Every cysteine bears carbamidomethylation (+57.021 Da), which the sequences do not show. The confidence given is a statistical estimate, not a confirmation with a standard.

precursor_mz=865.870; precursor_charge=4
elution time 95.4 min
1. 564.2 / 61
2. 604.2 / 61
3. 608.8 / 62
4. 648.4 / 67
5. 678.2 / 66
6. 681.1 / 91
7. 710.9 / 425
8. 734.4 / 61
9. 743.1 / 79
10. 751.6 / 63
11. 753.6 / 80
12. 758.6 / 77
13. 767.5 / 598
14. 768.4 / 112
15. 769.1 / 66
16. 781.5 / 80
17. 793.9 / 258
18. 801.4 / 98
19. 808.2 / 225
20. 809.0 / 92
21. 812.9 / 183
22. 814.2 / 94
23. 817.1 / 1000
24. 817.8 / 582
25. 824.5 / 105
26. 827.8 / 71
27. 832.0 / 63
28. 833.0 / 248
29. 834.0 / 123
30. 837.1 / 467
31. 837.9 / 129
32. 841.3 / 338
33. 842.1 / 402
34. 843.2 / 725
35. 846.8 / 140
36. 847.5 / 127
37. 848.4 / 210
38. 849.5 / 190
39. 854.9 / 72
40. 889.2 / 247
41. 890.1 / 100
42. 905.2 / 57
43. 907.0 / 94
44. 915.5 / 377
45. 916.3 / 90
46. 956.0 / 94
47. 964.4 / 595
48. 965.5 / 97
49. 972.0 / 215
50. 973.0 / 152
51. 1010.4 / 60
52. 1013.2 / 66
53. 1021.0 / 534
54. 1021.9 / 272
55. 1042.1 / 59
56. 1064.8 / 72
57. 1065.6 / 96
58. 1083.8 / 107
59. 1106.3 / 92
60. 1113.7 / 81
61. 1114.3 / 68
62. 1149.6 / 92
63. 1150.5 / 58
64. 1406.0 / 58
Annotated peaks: 964.4 is y15²⁺ | 1021.0 is y16²⁺ | 681.1 is y16³⁺ | 743.1 is y17³⁺ | 1149.6 is y18²⁺ | 1406.0 is y23²⁺ | 1013.2 is y25³⁺ | 710.9 is b13²⁺ | 767.5 is b14²⁺ | 824.5 is b15²⁺ | 889.2 is b16²⁺ | 915.5 is y15-H3PO4²⁺ | 972.0 is y16-H3PO4²⁺ | 1064.8 is y17-H3PO4²⁺ | 758.6 is b14-H2O²⁺ | 841.3 is parent-H3PO4⁴⁺
Peptide matches:
#1 KVPVPEGLDLDAWINEPPS[Phospho]DS[Phospho]ES[Phospho]EDEKPK: 75%
Neutral mass: 3459.451 Da

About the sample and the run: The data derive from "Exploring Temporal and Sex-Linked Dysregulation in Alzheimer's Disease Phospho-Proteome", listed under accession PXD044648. Taxon: Mus musculus. Enzymatic digestion was performed using trypsin. The spectra come from LTQ Orbitrap Elite, and fragmentation was by CID. Low-resolution MS/MS; allow 0.5 m/z on fragment masses.